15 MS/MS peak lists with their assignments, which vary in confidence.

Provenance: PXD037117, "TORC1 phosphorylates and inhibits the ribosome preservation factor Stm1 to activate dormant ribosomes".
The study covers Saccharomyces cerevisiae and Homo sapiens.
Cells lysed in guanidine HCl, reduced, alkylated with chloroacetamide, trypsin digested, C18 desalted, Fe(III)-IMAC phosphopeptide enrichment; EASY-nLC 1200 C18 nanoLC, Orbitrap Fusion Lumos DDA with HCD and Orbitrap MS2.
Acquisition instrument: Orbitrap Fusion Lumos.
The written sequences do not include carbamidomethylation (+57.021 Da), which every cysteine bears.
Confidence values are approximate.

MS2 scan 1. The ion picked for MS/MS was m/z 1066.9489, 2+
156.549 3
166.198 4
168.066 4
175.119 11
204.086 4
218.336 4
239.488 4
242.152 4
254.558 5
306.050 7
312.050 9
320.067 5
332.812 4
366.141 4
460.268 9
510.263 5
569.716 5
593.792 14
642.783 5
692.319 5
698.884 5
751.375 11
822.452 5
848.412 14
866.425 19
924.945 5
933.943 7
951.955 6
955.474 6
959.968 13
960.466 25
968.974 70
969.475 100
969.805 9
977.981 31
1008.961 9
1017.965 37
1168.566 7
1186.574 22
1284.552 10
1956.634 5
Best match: unassigned

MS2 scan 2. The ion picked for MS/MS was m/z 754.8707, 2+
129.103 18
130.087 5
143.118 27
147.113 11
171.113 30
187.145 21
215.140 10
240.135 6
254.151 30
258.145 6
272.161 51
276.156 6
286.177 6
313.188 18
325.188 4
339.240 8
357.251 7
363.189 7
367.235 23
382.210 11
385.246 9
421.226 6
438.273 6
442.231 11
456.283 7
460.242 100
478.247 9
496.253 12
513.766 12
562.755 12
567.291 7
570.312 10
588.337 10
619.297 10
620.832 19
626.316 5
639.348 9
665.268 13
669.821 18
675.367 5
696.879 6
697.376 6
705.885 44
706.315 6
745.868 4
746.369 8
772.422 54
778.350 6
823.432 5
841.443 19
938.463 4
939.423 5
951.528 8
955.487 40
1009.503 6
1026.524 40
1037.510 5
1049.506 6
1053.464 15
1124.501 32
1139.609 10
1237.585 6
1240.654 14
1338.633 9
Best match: AVTIANS(ph)PSKPSEK
P(correct): 99%
Lower-ranked matches: nothing close
Identified fragments: 147.113 = y1 | 276.156 = y2 | 363.189 = y3 | 460.242 = y4 | 588.337 = y5 | 675.367 = y6 | 772.422 = y7 | 939.423 = y8 | 1053.464 = y9 | 1124.501 = y10 | 562.755 = y10^2+ | 1237.585 = y11 | 619.297 = y11^2+ | 1338.633 = y12 | 669.821 = y12^2+ | 171.113 = b2 | 272.161 = b3 | 385.246 = b4 | 456.283 = b5 | 1049.506 = b10 | 129.103 = y1-18 | 130.087 = y1-17 | 258.145 = y2-18 | 442.231 = y4-18 | 841.443 = y8-98 | 421.226 = y8-98^2+ | 955.487 = y9-98 | 478.247 = y9-98^2+ | 1026.524 = y10-98 | 513.766 = y10-98^2+ | 1139.609 = y11-98 | 1240.654 = y12-98 | 620.832 = y12-98^2+ | 254.151 = b3-18 | 367.235 = b4-18 | 438.273 = b5-18 | 639.348 = b7-98 | 823.432 = b9-98 | 951.528 = b10-98 | 143.118 = a2 | 357.251 = a4 | 705.885 = precursor-98^2+ | 745.868 = precursor-18^2+ | 187.145 = internal TI-28 | 215.140 = internal TI | 286.177 = internal TIA | 313.188 = internal PSK | 626.316 = internal PSKPSE | 746.369 = precursor-18^2+ 13C

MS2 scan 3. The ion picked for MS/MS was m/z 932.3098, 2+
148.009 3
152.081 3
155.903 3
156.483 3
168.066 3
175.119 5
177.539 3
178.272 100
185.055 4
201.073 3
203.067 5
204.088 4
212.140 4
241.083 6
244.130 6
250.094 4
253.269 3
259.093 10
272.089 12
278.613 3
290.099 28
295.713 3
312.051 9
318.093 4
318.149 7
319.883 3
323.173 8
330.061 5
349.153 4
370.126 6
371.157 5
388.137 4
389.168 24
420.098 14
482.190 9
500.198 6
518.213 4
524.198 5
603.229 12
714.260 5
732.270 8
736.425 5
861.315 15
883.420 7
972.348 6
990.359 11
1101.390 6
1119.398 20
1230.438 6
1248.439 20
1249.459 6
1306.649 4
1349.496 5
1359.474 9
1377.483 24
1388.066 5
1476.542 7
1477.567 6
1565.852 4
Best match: KDDEDEEEEEEVSDS(ph)
P(correct): 80%
Lower-ranked matches: KDDEDEEEEEEVS(ph)DS (prob. 15%)
Too few site-determining ions to place the modification firmly.
Identified fragments (best match): 244.130 = b2 | 603.229 = b5 | 732.270 = b6 | 861.315 = b7 | 990.359 = b8 | 1119.398 = b9 | 1248.439 = b10 | 1377.483 = b11 | 1476.542 = b12 | 203.067 = y2-98 | 290.099 = y3-98 | 389.168 = y4-98 | 518.213 = y5-98 | 714.260 = b6-18 | 972.348 = b8-18 | 1101.390 = b9-18 | 1230.438 = b10-18 | 1359.474 = b11-18 | 1349.496 = a11 | 241.083 = internal EE-18 | 259.093 = internal EE | 370.126 = internal EEE-18 | 388.137 = internal EEE | 1249.459 = b10 13C | 1477.567 = b12 13C

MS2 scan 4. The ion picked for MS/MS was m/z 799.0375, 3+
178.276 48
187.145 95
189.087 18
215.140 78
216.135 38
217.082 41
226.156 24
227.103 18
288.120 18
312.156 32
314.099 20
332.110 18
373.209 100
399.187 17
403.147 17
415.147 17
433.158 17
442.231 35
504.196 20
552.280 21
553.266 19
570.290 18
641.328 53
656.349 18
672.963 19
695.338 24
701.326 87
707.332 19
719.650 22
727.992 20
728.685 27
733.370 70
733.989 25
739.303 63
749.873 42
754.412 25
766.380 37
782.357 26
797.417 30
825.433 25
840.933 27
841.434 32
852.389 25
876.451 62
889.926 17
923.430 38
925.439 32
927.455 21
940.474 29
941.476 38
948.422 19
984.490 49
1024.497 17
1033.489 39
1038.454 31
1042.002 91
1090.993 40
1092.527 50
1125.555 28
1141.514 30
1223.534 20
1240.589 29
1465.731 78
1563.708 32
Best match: ITDSEASKPKDGQDAIAQS(ph)PEK
P(correct): 99%
Lower-ranked matches: nothing close
Identified fragments: 373.209 = y3 | 739.303 = y6 | 852.389 = y7 | 923.430 = y8 | 1038.454 = y9 | 1223.534 = y11 | 1563.708 = y14 | 782.357 = y14^2+ | 889.926 = y16^2+ | 925.439 = y17^2+ | 1090.993 = y20^2+ | 1141.514 = y21^2+ | 215.140 = b2 | 442.231 = y4-98 | 570.290 = y5-98 | 641.328 = y6-98 | 754.412 = y7-98 | 940.474 = y9-98 | 1125.555 = y11-98 | 1240.589 = y12-98 | 1465.731 = y14-98 | 733.370 = y14-98^2+ | 797.417 = y15-98^2+ | 840.933 = y16-98^2+ | 876.451 = y17-98^2+ | 984.490 = y19-98^2+ | 1042.002 = y20-98^2+ | 1092.527 = y21-98^2+ | 312.156 = b3-18 | 399.187 = b4-18 | 187.145 = a2 | 766.380 = precursor-98^3+ | 189.087 = internal TD-28 | 216.135 = internal SK | 217.082 = internal TD | 226.156 = internal KP | 227.103 = internal PE | 288.120 = internal SEA | 314.099 = internal DSE-18 | 332.110 = internal DSE | 403.147 = internal DSEA | 433.158 = internal TDSE | 841.434 = y16-98^2+ 13C

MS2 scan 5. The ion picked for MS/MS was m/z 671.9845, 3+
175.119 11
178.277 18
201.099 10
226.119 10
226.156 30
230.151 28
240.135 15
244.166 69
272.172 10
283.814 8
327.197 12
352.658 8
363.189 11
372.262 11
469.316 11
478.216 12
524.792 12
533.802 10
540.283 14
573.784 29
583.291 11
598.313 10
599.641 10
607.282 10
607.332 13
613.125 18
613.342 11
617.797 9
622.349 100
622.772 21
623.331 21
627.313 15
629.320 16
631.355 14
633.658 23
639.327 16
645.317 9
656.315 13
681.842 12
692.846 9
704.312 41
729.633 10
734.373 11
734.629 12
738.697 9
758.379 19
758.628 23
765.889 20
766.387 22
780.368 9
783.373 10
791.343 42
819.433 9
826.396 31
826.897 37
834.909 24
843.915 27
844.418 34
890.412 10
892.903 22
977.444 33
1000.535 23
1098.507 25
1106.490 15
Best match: TKSS(ph)PAKKESVSPEDSEK
P(correct): 70%
Lower-ranked matches: TKS(ph)SPAKKESVSPEDSEK (prob. 25%)
Too few site-determining ions to place the modification firmly.
Identified fragments (best match): 363.189 = y3 | 478.216 = y4 | 704.312 = y6 | 352.658 = y6^2+ | 791.343 = y7 | 890.412 = y8 | 977.444 = y9 | 1106.490 = y10 | 617.797 = y11^2+ | 681.842 = y12^2+ | 765.889 = y14^2+ | 892.903 = y16^2+ | 230.151 = b2 | 780.368 = b7 | 843.915 = y16-98^2+ | 639.327 = precursor-98^3+ | 766.387 = y14^2+ 13C | 844.418 = y16-98^2+ 13C

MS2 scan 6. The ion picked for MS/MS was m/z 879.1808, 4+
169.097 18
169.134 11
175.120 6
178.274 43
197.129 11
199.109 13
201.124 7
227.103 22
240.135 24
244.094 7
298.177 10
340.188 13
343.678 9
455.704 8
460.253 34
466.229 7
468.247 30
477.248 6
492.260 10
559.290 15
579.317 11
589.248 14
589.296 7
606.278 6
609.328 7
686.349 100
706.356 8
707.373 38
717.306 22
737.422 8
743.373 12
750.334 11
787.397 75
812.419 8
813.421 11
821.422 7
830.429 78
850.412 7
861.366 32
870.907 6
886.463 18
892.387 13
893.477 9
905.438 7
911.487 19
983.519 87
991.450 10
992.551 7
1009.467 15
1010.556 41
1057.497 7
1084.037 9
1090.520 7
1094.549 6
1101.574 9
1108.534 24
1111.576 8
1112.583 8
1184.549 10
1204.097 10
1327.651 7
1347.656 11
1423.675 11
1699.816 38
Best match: none found

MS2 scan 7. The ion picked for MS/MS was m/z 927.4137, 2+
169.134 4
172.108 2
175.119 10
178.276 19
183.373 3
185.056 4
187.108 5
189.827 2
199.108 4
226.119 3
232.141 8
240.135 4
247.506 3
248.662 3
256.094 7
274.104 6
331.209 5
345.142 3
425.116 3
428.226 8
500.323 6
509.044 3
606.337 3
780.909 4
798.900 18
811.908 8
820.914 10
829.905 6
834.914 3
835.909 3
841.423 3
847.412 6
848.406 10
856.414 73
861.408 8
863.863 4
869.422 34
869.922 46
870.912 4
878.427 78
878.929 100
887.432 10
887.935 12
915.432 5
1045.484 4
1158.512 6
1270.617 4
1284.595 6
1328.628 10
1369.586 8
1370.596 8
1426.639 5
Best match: unknown

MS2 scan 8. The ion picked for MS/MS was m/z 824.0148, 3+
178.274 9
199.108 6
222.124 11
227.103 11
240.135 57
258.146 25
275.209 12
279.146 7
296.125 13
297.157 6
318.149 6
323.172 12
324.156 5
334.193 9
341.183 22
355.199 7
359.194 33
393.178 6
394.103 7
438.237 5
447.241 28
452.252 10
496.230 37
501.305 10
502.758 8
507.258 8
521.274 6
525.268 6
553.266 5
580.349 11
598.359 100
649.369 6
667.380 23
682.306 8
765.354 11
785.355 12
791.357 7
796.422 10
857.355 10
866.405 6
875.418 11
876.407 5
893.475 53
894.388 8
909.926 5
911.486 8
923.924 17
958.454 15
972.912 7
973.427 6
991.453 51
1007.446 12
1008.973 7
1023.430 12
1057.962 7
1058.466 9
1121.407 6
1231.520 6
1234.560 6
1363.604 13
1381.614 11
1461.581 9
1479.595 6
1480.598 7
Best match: unknown

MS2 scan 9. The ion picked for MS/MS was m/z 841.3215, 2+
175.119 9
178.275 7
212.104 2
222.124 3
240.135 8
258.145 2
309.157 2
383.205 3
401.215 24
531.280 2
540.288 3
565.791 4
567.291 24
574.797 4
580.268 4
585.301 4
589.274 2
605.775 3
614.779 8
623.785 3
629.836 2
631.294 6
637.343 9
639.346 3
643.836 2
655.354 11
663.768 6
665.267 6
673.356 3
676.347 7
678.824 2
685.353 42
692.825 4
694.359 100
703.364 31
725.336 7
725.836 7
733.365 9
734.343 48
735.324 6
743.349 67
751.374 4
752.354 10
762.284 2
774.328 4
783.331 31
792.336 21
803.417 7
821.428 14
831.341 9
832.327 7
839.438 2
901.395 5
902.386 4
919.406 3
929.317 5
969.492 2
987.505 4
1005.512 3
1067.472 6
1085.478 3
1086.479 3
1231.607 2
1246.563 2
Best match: EKS(ph)ATRPS(ph)PS(ph)PER
P(correct): 95%
Lower-ranked matches: nothing close
Identified fragments: 175.119 = y1 | 401.215 = y3 | 665.267 = y5 | 929.317 = y7 | 258.145 = b2 | 383.205 = y3-18 | 567.291 = y5-98 | 831.341 = y7-98 | 580.268 = y10-98^2+ | 663.768 = y11-98^2+ | 240.135 = b2-18 | 655.354 = b6-98 | 735.324 = b6-18 | 919.406 = b8-98 | 792.336 = precursor-98^2+ | 832.327 = precursor-18^2+

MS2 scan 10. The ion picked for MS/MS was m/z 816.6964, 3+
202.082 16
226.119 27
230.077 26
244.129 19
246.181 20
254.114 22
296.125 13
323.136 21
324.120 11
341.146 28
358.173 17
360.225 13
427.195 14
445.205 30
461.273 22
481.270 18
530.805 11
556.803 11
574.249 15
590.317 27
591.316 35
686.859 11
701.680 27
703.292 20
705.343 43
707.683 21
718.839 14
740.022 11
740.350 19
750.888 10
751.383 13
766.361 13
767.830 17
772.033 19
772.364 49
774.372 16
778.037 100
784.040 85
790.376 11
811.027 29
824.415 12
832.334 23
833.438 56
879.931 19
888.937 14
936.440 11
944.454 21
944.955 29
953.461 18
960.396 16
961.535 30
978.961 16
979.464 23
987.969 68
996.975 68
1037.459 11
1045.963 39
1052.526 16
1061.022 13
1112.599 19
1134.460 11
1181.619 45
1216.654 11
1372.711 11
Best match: NDKSEEEQSSSS(ph)VKKDETNVK
P(correct): 50%
Lower-ranked matches: NDKSEEEQSSS(ph)SVKKDETNVK (prob. 40%); NDKSEEEQSS(ph)SSVKKDETNVK (prob. 5%); NDKSEEEQS(ph)SSSVKKDETNVK (prob. 5%)
Too few site-determining ions to place the modification firmly.
Identified fragments (best match): 246.181 = y2 | 360.225 = y3 | 461.273 = y4 | 590.317 = y5 | 705.343 = y6 | 833.438 = y7 | 961.535 = y8 | 481.270 = y8^2+ | 530.805 = y9^2+ | 1045.963 = y18^2+ | 740.350 = y19^3+ | 230.077 = b2 | 358.173 = b3 | 445.205 = b4 | 574.249 = b5 | 703.292 = b6 | 832.334 = b7 | 960.396 = b8 | 1134.460 = b10 | 1216.654 = y11-98 | 824.415 = y15-98^2+ | 888.937 = y16-98^2+ | 953.461 = y17-98^2+ | 996.975 = y18-98^2+ | 1037.459 = y18-17^2+ | 1061.022 = y19-98^2+ | 341.146 = b3-17 | 427.195 = b4-18 | 202.082 = a2 | 784.040 = precursor-98^3+ | 811.027 = precursor-17^3+ | 244.129 = internal DK

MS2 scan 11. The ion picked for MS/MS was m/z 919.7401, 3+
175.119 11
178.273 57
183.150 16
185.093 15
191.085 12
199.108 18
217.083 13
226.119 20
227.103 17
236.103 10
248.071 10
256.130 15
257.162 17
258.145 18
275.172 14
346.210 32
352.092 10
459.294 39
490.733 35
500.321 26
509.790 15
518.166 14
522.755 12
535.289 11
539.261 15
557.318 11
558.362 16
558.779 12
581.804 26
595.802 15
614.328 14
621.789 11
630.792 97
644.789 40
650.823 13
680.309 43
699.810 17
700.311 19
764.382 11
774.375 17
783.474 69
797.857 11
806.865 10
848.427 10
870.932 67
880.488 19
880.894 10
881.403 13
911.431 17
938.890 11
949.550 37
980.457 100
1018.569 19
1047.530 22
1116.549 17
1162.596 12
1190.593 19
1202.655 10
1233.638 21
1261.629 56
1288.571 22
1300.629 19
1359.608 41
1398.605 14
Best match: TDSQSVRHS(ph)PIAPSS(ph)PS(ph)PQVLAQK
P(correct): 95%
Lower-ranked matches: nothing close
Identified fragments: 275.172 = y2 | 346.210 = y3 | 459.294 = y4 | 558.362 = y5 | 783.474 = y7 | 1047.530 = y9 | 1398.605 = y12 | 699.810 = y12^2+ | 217.083 = b2 | 774.375 = b7 | 911.431 = b8 | 1288.571 = b11 | 644.789 = b11^2+ | 1359.608 = b12 | 680.309 = b12^2+ | 257.162 = y2-18 | 258.145 = y2-17 | 949.550 = y9-98 | 1116.549 = y10-98 | 558.779 = y10-98^2+ | 1300.629 = y12-98 | 650.823 = y12-98^2+ | 980.457 = b9-98 | 490.733 = b9-98^2+ | 539.261 = b10-98^2+ | 1190.593 = b11-98 | 595.802 = b11-98^2+ | 1261.629 = b12-98 | 806.865 = b15-98^2+ | 938.890 = b17-98^2+ | 185.093 = internal PS | 226.119 = internal PQ | 256.130 = internal APS | 352.092 = internal PSS(ph) | 700.311 = y12^2+ 13C

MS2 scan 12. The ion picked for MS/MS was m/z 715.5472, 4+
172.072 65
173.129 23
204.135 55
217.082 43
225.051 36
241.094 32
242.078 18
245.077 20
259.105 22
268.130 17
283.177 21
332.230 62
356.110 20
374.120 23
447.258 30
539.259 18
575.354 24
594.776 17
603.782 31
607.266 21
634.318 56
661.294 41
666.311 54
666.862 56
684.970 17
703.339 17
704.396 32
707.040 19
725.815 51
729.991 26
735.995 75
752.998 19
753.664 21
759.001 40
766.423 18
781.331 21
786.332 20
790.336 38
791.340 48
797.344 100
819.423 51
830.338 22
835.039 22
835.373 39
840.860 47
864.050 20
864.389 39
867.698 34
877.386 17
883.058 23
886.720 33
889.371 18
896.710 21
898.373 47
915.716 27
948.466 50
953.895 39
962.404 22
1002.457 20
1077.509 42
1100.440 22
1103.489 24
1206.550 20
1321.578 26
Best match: NGSLDS(ph)PGKQDTEEDEEEDEKDKGK
P(correct): 98%
Lower-ranked matches: nothing close
Identified fragments: 204.135 = y2 | 332.230 = y3 | 447.258 = y4 | 575.354 = y5 | 704.396 = y6 | 819.423 = y7 | 948.466 = y8 | 1077.509 = y9 | 539.259 = y9^2+ | 1206.550 = y10 | 603.782 = y10^2+ | 1321.578 = y11 | 661.294 = y11^2+ | 725.815 = y12^2+ | 790.336 = y13^2+ | 840.860 = y14^2+ | 898.373 = y15^2+ | 962.404 = y16^2+ | 1103.489 = y19^2+ | 735.995 = y19^3+ | 867.698 = y22^3+ | 896.710 = y23^3+ | 915.716 = y24^3+ | 172.072 = b2 | 259.105 = b3 | 594.776 = y10-18^2+ | 781.331 = y13-18^2+ | 889.371 = y15-18^2+ | 953.895 = y16-17^2+ | 241.094 = b3-18 | 242.078 = b3-17 | 217.082 = internal DT | 245.077 = internal ED | 283.177 = internal PGK | 356.110 = internal EED-18 | 374.120 = internal EED

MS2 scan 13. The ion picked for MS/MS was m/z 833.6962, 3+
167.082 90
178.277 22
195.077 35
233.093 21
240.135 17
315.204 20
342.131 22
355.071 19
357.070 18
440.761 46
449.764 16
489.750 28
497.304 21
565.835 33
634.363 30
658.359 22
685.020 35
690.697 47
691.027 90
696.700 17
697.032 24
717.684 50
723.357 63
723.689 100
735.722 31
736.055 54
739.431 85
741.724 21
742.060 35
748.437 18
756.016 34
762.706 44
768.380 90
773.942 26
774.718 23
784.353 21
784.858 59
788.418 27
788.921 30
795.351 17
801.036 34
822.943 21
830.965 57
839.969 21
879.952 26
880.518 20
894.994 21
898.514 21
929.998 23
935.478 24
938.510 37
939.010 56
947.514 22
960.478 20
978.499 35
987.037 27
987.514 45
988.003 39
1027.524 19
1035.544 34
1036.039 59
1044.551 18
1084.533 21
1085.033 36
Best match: YS(ph)PSQNS(ph)PIHHIPSRRS(ph)PAK
P(correct): 75%
Lower-ranked matches: YS(ph)PSQNS(ph)PIHHIPS(ph)RRSPAK (prob. 20%)
Too few site-determining ions to place the modification firmly.
Identified fragments (best match): 315.204 = y3 | 978.499 = y8 | 489.750 = y8^2+ | 788.418 = y13^2+ | 1085.033 = y18^2+ | 880.518 = y8-98 | 960.478 = y8-18 | 440.761 = y8-98^2+ | 497.304 = y9-98^2+ | 565.835 = y10-98^2+ | 634.363 = y11-98^2+ | 739.431 = y13-98^2+ | 822.943 = y14-98^2+ | 879.952 = y15-98^2+ | 987.514 = y17-98^2+ | 1036.039 = y18-98^2+ | 233.093 = b2-98 | 801.036 = precursor-98^3+ | 788.921 = y13^2+ 13C | 988.003 = y17-98^2+ 13C

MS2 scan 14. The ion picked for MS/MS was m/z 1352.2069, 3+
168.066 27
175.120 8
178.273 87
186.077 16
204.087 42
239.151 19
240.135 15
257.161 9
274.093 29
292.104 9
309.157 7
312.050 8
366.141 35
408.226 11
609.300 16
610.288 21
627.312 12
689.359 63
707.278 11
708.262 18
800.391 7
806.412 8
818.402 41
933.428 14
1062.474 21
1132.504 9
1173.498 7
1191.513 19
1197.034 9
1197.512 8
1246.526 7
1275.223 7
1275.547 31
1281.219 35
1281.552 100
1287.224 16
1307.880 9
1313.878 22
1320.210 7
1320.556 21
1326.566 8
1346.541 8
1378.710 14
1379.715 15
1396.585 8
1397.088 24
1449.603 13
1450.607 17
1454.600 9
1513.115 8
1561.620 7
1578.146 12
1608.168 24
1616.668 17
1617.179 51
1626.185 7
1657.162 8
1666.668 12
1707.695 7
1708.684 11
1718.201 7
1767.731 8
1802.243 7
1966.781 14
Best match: no peptide assigned

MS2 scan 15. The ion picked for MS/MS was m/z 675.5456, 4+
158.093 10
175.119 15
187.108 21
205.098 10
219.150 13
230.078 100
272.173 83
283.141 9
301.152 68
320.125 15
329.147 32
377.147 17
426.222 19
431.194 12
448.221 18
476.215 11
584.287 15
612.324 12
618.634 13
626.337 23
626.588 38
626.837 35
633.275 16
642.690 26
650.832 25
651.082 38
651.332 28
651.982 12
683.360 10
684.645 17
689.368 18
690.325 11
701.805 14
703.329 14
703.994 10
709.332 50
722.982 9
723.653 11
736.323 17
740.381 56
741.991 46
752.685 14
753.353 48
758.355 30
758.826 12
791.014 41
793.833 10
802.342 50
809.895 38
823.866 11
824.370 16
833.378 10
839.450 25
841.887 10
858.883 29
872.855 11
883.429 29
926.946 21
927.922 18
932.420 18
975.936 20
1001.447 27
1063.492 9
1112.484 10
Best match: GGDVFGDTSFLSNHGGSSGSTHRS(ph)PR
P(correct): 80%
Lower-ranked matches: GGDVFGDTSFLSNHGGS(ph)SGSTHRSPR (prob. 5%); GGDVFGDTSFLSNHGGSS(ph)GSTHRSPR (prob. 5%)
Too few site-determining ions to place the modification firmly.
Identified fragments (best match): 175.119 = y1 | 272.173 = y2 | 833.378 = y6 | 633.275 = y12^2+ | 701.805 = y13^2+ | 758.826 = y14^2+ | 802.342 = y15^2+ | 858.883 = y16^2+ | 932.420 = y17^2+ | 975.936 = y18^2+ | 684.645 = y19^3+ | 722.982 = y20^3+ | 1112.484 = y21^2+ | 741.991 = y21^3+ | 791.014 = y22^3+ | 230.078 = b3 | 329.147 = b4 | 476.215 = b5 | 158.093 = y1-17 | 584.287 = y12-98^2+ | 753.353 = y15-98^2+ | 793.833 = y15-17^2+ | 809.895 = y16-98^2+ | 883.429 = y17-98^2+ | 926.946 = y18-98^2+ | 1063.492 = y21-98^2+ | 301.152 = a4 | 448.221 = a5 | 205.098 = internal FG | 320.125 = internal FGD